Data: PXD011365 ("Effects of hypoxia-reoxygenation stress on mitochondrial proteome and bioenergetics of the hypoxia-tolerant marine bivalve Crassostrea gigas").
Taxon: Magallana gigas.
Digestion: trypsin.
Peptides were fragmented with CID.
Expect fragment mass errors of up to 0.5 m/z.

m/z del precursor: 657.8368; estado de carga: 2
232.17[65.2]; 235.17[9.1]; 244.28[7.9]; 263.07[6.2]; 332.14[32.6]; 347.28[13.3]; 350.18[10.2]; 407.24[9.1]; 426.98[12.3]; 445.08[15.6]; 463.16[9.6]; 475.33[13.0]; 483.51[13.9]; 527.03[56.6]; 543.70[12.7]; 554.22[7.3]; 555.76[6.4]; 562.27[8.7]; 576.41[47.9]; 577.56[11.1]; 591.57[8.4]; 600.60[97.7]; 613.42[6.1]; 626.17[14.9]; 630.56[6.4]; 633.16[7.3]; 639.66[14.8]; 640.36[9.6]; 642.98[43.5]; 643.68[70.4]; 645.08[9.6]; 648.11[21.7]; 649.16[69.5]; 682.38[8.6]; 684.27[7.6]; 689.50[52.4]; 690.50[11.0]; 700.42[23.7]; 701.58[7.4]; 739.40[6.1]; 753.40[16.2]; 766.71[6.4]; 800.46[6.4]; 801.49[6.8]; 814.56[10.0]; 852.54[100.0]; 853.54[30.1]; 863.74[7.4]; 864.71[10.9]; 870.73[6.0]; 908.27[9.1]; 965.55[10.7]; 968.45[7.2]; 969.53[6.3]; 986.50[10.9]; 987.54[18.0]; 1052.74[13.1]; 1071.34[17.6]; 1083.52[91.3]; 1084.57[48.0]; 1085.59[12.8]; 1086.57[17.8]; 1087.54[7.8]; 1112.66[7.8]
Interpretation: DFSIYLTKDGR
Reliability: secure
Modifications: none; Chemical formula: C59H91N15O19; Theoretical neutral mass: 1313.6616 Da; Error: -1.9 ppm; Bonds covered: 9 of 10; Measured neutral mass: 1313.659 Da
Annotation:
232.17[65.2] = y2; 235.17[9.1] = a2; 244.28[7.9] = unknown; 263.07[6.2] = b2; 332.14[32.6] = b3-18; 347.28[13.3] = y3; 350.18[10.2] = b3; 407.24[9.1] = unknown; 426.98[12.3] = y7(2+); 445.08[15.6] = unknown; 463.16[9.6] = b4; 475.33[13.0] = y4; 483.51[13.9] = y8(2+); 527.03[56.6] = y9(2+); 543.70[12.7] = unknown; 554.22[7.3] = unknown; 555.76[6.4] = unknown; 562.27[8.7] = unknown; 576.41[47.9] = y5; 577.56[11.1] = y5 13C; 591.57[8.4] = y10-18(2+); 600.60[97.7] = y10(2+); 613.42[6.1] = unknown; 626.17[14.9] = unknown; 630.56[6.4] = unknown; 633.16[7.3] = unknown; 639.66[14.8] = unknown; 640.36[9.6] = unknown; 642.98[43.5] = unknown; 643.68[70.4] = unknown; 645.08[9.6] = unknown; 648.11[21.7] = unknown; 649.16[69.5] = precursor-18(2+); 682.38[8.6] = unknown; 684.27[7.6] = unknown; 689.50[52.4] = y6; 690.50[11.0] = y6 13C; 700.42[23.7] = unknown; 701.58[7.4] = unknown; 739.40[6.1] = b6; 753.40[16.2] = unknown; 766.71[6.4] = unknown; 800.46[6.4] = unknown; 801.49[6.8] = unknown; 814.56[10.0] = unknown; 852.54[100.0] = y7; 853.54[30.1] = y7 13C; 863.74[7.4] = unknown; 864.71[10.9] = unknown; 870.73[6.0] = unknown; 908.27[9.1] = unknown; 965.55[10.7] = y8; 968.45[7.2] = b8; 969.53[6.3] = unknown; 986.50[10.9] = unknown; 987.54[18.0] = unknown; 1052.74[13.1] = y9; 1071.34[17.6] = unknown; 1083.52[91.3] = b9; 1084.57[48.0] = b9 13C; 1085.59[12.8] = unknown; 1086.57[17.8] = unknown; 1087.54[7.8] = unknown; 1112.66[7.8] = a10